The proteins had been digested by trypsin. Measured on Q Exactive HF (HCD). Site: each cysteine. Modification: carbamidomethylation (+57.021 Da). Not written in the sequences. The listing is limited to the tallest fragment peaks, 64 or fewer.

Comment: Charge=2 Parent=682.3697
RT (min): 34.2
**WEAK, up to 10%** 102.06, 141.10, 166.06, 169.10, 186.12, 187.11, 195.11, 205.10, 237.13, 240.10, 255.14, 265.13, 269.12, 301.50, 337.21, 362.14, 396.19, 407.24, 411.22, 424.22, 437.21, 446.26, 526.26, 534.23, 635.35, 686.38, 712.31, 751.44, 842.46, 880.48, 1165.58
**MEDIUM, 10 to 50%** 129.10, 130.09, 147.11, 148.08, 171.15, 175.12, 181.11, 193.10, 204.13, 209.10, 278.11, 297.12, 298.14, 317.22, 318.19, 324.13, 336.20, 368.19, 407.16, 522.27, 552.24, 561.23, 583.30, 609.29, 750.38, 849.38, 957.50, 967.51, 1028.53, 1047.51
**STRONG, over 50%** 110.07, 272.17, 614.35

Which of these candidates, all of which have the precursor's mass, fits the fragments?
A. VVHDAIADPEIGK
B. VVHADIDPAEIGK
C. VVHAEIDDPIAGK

Candidate B. The b and y ion matches total 12 for A, 16 for B and 8 for C.

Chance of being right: 99%
Ions assigned: 147.11 -> y1+; 204.13 -> y2+; 317.22 -> y3+; 446.26 -> y4+; 614.35 -> y6+; 842.46 -> y8+; 1028.53 -> y10+; 1165.58 -> y11+; 583.30 -> y11++; 336.20 -> b3+; 407.24 -> b4+; 522.27 -> b5+; 635.35 -> b6+; 750.38 -> b7+; 424.22 -> b8++; 1047.51 -> b10+; 129.10 -> y1-H2O+; 130.09 -> y1-NH3+; 186.12 -> y2-H2O+; 187.11 -> y2-NH3+; 318.19 -> b3-H2O+; 171.15 -> a2+; 141.10 -> int(PA-CO); 169.10 -> int(PA); 181.11 -> int(HA-CO); 209.10 -> int(HA); 237.13 -> int(VH); 298.14 -> int(PAE); 324.13 -> int(HAD); 411.22 -> int(PAEI); 437.21 -> int(HADI); 102.06 -> imm(E); 110.07 -> imm(H)